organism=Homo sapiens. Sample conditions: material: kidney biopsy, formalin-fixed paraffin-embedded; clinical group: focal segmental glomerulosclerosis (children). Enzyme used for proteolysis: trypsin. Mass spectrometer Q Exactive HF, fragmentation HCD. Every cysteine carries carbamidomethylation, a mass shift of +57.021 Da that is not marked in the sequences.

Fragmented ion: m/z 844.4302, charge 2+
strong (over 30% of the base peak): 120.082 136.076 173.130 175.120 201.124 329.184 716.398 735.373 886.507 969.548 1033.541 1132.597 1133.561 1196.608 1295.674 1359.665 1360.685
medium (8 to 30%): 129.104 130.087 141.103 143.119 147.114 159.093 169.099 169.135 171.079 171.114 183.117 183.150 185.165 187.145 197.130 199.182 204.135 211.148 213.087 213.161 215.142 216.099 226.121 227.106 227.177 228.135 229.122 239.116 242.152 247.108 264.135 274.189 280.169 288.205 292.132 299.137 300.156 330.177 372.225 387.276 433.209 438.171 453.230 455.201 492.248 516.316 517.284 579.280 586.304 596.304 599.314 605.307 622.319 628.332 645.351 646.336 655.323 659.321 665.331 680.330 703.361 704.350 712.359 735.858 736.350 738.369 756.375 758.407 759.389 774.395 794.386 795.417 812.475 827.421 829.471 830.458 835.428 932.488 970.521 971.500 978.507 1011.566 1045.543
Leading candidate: SLQYYM[Oxidation]GLAEELVR
Conf.: near certain, 99%
Mods: oxidation on M6
Formula: C75H118N18O24S
Matched intensity: 46%
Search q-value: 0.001
Protein match: Pyruvate carboxylase, mitochondrial (PC, P11498)
Residues: 719-732
Protein's organism: Homo sapiens
Observed mass: 1686.846 Da
Specificity: one end was not made by the enzyme
Order not fixed by the main ion series: S1-L2
Fragment matches: 136.076 = Imm-Y, 173.130 = a2, 175.120 = y1, 183.117 = b2-H2O, 201.124 = b2, 242.152 = internal GLA, 274.189 = y2, 329.184 = b3, 387.276 = y3, 492.248 = b4, 516.316 = y4, 628.332 = y5-NH3, 645.351 = y5, 680.330 = y11^2, 716.398 = y6, 735.858 = y12-NH3^2, 829.471 = y7, 835.428 = p-H2O^2, 886.507 = y8, 969.548 = y9-CH4SO, 1033.541 = y9, 1196.608 = y10, 1295.674 = y11-CH4SO, 1359.665 = y11